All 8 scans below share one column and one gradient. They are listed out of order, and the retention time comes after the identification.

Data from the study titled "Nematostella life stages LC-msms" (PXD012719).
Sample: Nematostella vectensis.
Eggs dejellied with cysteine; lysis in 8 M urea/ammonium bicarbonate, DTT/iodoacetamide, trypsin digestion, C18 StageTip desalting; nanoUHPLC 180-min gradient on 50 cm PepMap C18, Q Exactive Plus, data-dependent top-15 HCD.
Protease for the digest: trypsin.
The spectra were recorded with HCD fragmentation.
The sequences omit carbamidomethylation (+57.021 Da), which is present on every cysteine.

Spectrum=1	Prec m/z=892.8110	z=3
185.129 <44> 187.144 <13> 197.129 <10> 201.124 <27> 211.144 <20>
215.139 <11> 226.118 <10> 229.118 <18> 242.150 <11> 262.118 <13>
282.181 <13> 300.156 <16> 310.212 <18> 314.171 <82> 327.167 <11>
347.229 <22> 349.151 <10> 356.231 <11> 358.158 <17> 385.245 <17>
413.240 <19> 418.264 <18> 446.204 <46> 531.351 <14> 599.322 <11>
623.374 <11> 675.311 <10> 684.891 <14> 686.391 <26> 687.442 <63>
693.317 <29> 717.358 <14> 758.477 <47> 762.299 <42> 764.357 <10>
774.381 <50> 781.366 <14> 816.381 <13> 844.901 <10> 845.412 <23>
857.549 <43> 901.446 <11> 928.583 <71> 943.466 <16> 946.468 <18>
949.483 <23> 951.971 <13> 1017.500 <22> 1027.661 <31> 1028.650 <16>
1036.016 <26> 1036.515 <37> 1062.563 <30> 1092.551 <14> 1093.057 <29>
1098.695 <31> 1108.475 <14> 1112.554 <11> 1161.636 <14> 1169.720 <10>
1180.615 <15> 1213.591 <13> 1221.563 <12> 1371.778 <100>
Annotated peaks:
347.229 → y3 +SLK
418.264 → y4 +A
531.351 → y5 +L
687.442 → y7 +GV
758.477 → y8 +A
857.549 → y9 +V
928.583 → y10 +A
1027.661 → y11 +V
1098.695 → y12 +A
1169.720 → y13 +A
356.231 → b3 +NKI
1108.475 → b9
1221.563 → b10 +I
675.311 → b11(2+) +Q
201.124 → y4-NH3(2+)
226.118 → b2-NH3
300.156 → b5-H2O(2+)
781.366 → b14-NH3(2+)
816.381 → b15-H2O(2+)
901.446 → b17-H2O(2+)
242.150 → int AAV
385.245 → int LASL
Best candidate: NKICTFNDDIQGTAAVAVAGVLASLK 90%
Probable co-eluting peptide: IAEVPLVISDAIESVTK (2+), giving b2 185.129, b3 314.171, b4 413.240, b6 623.374, y9 949.483, y10 1062.563, y11 1161.636, y13 1371.778
RT: 139.1 min

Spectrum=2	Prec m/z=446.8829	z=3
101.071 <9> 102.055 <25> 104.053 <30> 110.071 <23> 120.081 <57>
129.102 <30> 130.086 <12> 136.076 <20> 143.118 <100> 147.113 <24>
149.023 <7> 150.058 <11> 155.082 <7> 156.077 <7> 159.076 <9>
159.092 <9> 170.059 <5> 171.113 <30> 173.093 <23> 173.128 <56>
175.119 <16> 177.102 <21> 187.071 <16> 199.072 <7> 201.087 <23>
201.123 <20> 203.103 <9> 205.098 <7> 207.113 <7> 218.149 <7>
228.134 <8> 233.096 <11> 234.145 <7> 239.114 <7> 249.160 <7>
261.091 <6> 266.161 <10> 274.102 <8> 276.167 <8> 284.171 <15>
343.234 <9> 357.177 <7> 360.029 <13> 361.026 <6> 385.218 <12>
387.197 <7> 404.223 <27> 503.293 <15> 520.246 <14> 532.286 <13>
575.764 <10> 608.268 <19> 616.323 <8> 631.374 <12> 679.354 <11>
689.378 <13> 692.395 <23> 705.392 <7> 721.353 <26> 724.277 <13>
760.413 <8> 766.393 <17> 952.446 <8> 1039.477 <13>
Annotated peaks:
147.113 → y1 +K
284.171 → y2 +H
385.218 → y3 +T
532.286 → y4 +F
679.354 → y5 +F
766.393 → y6 +S
952.446 → y8 +GE
1039.477 → y9 +S
520.246 → y9(2+)
171.113 → b2 +VA
129.102 → y1-H2O
130.086 → y1-NH3
266.161 → y2-H2O
575.764 → y10-H2O(2+)
143.118 → a2
274.102 → int ESG
102.055 → E immonium
110.071 → H immonium
120.081 → F immonium
Best candidate: VAESGESFFTHK 99%
RT: 55.4 min

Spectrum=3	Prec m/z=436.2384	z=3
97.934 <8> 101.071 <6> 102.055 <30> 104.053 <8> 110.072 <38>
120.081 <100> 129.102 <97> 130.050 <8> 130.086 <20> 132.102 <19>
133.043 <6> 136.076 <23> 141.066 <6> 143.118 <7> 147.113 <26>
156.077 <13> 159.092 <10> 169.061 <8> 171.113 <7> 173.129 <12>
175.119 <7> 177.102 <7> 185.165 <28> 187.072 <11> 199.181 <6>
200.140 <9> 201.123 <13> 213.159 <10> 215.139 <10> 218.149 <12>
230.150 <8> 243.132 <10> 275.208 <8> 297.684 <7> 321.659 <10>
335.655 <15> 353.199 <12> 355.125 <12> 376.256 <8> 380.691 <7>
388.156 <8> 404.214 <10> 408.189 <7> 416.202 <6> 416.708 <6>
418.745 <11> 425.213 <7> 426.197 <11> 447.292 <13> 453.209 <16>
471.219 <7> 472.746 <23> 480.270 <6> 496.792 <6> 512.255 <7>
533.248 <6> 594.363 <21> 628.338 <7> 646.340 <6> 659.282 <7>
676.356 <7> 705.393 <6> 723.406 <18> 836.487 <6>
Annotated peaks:
147.113 → y1 +K
275.208 → y2 +K
376.256 → y3 +T
447.292 → y4 +A
594.363 → y5 +F
297.684 → y5(2+)
723.406 → y6 +E
836.487 → y7 +I
418.745 → y7(2+)
496.792 → y9(2+) +GV
471.219 → b5
129.102 → y1-H2O
130.086 → y1-NH3
705.393 → y6-H2O
353.199 → y6-H2O(2+)
169.061 → b2-NH3
355.125 → b4-NH3
453.209 → b5-H2O
101.071 → a1
102.055 → E immonium
120.081 → F immonium
Best candidate: QGEGVIEFATKK 99%
RT: 57.1 min

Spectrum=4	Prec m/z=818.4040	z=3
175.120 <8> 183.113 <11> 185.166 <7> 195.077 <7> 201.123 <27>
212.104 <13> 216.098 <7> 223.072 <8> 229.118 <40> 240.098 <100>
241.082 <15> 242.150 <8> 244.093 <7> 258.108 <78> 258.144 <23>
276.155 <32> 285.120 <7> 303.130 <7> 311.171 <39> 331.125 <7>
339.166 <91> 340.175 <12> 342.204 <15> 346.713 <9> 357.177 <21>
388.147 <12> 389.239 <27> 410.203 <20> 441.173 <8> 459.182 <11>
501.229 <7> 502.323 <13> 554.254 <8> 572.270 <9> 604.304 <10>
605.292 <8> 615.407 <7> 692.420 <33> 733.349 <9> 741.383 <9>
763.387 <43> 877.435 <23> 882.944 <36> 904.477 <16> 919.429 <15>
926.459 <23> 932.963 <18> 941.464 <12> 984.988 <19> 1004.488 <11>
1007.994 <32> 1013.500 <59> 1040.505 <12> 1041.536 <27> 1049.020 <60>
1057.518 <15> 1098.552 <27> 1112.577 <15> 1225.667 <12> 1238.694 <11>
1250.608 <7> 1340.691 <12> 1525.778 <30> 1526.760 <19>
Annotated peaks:
276.155 → y2 +EK
389.239 → y3 +I
502.323 → y4 +L
615.407 → y5 +L
904.477 → y7 +CE
1041.536 → y8 +H
1112.577 → y9 +A
1225.667 → y10 +L
1340.691 → y11 +D
1525.778 → y13 +GQ
763.387 → y13(2+)
877.435 → y15(2+) +DI
941.464 → y16(2+) +Q
984.988 → y17(2+) +S
1013.500 → y18(2+) +G
1049.020 → y19(2+) +A
1098.552 → y20(2+) +V
258.108 → b2 +EQ
357.177 → b3 +V
572.270 → b6 +AGS
258.144 → y2-H2O
932.963 → y16-NH3(2+)
1004.488 → y18-H2O(2+)
1040.505 → y19-NH3(2+)
240.098 → b2-H2O
241.082 → b2-NH3
339.166 → b3-H2O
410.203 → b4-H2O
554.254 → b6-H2O
201.123 → int DI-CO
216.098 → int SQ
229.118 → int DI
244.093 → int QD
331.125 → int SQD
388.147 → int GSQD
Best candidate: EQVAGSQDIGQDLAHCELLIEK 99%
RT: 97.0 min

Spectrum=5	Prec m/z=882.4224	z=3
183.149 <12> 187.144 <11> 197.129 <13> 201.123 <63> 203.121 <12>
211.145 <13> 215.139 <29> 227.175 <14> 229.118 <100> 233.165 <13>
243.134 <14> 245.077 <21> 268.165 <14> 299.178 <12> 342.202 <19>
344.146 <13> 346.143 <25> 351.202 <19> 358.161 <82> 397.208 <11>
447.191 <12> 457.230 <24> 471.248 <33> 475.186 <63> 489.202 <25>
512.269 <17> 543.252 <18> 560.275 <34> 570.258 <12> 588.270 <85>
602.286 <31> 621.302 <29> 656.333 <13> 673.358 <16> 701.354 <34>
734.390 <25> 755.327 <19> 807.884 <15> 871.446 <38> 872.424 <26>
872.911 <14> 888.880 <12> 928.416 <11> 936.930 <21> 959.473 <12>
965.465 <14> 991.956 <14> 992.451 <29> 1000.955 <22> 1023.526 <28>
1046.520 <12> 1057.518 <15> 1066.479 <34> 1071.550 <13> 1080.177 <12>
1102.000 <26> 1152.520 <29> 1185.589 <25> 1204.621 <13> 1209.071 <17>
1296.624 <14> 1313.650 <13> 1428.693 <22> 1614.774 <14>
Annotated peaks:
621.302 → y5
734.390 → y6 +L
871.446 → y7 +H
1071.550 → y9 +SL
1185.589 → y10 +N
1313.650 → y11 +Q
1428.693 → y12 +D
1614.774 → y13 +W
807.884 → y13(2+)
872.424 → y14(2+) +E
936.930 → y15(2+) +E
1000.955 → y16(2+) +Q
1066.479 → y17(2+) +M
1102.000 → y18(2+) +A
1152.520 → y19(2+) +T
1209.071 → y20(2+) +L
229.118 → b2 +VE
342.202 → b3 +L
1296.624 → y11-NH3
928.416 → y15-NH3(2+)
991.956 → y16-H2O(2+)
992.451 → y16-NH3(2+)
201.123 → a2
187.144 → int LT-CO
197.129 → int LT-H2O
215.139 → int LT
243.134 → int EL
Best candidate: VELTAMQEEWDQNSLHLCNSIK 90%
RT: 104.2 min

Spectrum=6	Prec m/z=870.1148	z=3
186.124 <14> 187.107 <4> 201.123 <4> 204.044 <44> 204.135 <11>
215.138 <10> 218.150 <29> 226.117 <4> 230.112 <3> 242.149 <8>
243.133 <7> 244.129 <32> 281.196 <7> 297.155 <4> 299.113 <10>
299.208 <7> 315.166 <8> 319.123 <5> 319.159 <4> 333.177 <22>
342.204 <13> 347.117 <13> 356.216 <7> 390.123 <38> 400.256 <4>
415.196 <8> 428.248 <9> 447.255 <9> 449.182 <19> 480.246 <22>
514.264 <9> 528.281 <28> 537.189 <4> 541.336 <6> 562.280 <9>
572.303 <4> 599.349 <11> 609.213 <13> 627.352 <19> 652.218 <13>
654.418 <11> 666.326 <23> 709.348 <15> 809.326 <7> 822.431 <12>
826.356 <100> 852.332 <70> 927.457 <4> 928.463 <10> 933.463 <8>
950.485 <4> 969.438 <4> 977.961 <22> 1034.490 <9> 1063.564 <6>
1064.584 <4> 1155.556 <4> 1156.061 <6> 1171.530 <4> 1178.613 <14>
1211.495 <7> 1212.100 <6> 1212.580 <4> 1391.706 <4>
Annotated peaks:
204.135 → y2 +GK
319.159 → y3 +D
447.255 → y4 +K
562.280 → y5 +D
709.348 → y6 +F
822.431 → y7 +L
950.485 → y8 +Q
1063.564 → y9 +L
1178.613 → y10 +D
1391.706 → y12 +NV
977.961 → y18(2+)
1034.490 → y19(2+) +I
1155.556 → y21(2+) +EL
1212.100 → y22(2+) +L
186.124 → b2 +GK
299.208 → b3 +L
428.248 → b4 +E
541.336 → b5 +L
654.418 → b6 +I
666.326 → b13(2+)
187.107 → y2-NH3
933.463 → y8-NH3
969.438 → y18-NH3(2+)
281.196 → b3-H2O
400.256 → a4
356.216 → int LEL
1156.061 → y21(2+) iso1
Best candidate: GKLELITGCSSANVDLQLFDKDGK 99%
RT: 95.3 min

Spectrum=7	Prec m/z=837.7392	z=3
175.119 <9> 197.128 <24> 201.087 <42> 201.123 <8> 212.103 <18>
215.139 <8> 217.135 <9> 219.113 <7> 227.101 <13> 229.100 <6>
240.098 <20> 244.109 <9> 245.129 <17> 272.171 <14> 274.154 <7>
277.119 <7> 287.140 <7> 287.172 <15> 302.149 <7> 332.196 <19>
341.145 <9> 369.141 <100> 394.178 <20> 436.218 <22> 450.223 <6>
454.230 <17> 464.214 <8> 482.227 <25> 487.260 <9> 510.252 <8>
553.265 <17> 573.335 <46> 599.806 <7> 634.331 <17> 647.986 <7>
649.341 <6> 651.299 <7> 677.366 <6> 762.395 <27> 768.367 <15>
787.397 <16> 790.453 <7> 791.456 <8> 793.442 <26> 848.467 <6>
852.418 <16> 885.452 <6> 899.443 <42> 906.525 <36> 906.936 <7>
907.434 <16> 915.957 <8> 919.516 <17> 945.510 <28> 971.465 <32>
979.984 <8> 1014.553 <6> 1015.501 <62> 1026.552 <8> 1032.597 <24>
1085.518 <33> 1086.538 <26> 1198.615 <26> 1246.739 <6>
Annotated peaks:
175.119 → y1 +R
272.171 → y2 +P
487.260 → y5 +GGT
634.331 → y6 +F
762.395 → y7 +Q
899.443 → y8 +H
450.223 → y8(2+)
1085.518 → y9 +W
1198.615 → y10 +L
599.806 → y10(2+)
649.341 → y11(2+) +V
787.397 → y13(2+) +FE
915.957 → y15(2+) +QE
979.984 → y16(2+) +Q
1015.501 → y17(2+) +A
240.098 → b3 +(pyro)-QGA
369.141 → b4 +E
482.227 → b5 +I
553.265 → b6 +A
906.936 → y15-H2O(2+)
907.434 → y15-NH3(2+)
971.465 → y16-NH3(2+)
464.214 → b5-H2O
212.103 → a3
341.145 → a4
454.230 → a5
201.087 → int AE
277.119 → int EF
Best candidate: (pyro)-QGAEIAQQEFEVLWHQFGGTPR 99%
RT: 151.8 min

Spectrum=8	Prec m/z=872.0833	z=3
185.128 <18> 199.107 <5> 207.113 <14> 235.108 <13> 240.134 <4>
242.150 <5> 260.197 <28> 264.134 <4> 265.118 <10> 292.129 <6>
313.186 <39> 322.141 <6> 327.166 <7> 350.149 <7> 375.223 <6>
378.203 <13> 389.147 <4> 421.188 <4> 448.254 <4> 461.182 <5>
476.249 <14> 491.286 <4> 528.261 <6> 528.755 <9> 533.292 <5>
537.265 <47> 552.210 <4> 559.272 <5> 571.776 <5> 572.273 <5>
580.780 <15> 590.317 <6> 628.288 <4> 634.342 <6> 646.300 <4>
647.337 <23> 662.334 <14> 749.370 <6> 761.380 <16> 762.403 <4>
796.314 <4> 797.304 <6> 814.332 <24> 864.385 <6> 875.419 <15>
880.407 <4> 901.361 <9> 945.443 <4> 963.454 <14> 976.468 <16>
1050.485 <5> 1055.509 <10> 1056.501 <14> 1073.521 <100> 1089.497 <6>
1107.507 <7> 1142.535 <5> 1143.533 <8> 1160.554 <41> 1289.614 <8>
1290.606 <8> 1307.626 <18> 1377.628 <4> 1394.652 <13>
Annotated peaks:
260.197 → y2 +IK
375.223 → y3 +D
533.292 → y5 +SA
590.317 → y6 +G
647.337 → y7 +G
761.380 → y8 +N
875.419 → y9 +N
976.468 → y10 +T
1073.521 → y11 +P
537.265 → y11(2+)
1160.554 → y12 +S
580.780 → y12(2+)
1394.652 → y14 +SF
185.128 → b2 +AL
313.186 → b3 +Q
476.249 → b4 +Y
662.334 → b5 +W
864.385 → b7 +SD
963.454 → b8 +V
1050.485 → b9 +S
1107.507 → b10 +G
1307.626 → b12 +LS
1055.509 → y11-H2O
1056.501 → y11-NH3
528.261 → y11-H2O(2+)
528.755 → y11-NH3(2+)
1142.535 → y12-H2O
1143.533 → y12-NH3
571.776 → y12-H2O(2+)
572.273 → y12-NH3(2+)
1377.628 → y14-NH3
945.443 → b8-H2O
1089.497 → b10-H2O
1289.614 → b12-H2O
1290.606 → b12-NH3
448.254 → a4
199.107 → int PT
207.113 → int SF-CO
235.108 → int SF
242.150 → int LQ
264.134 → int QY-CO
292.129 → int QY
322.141 → int SFS
350.149 → int YW
389.147 → int WSD
552.210 → int YWSD
Best candidate: ALQYWSDVSGLSFSPTNNGGSADIK 99%
RT: 113.9 min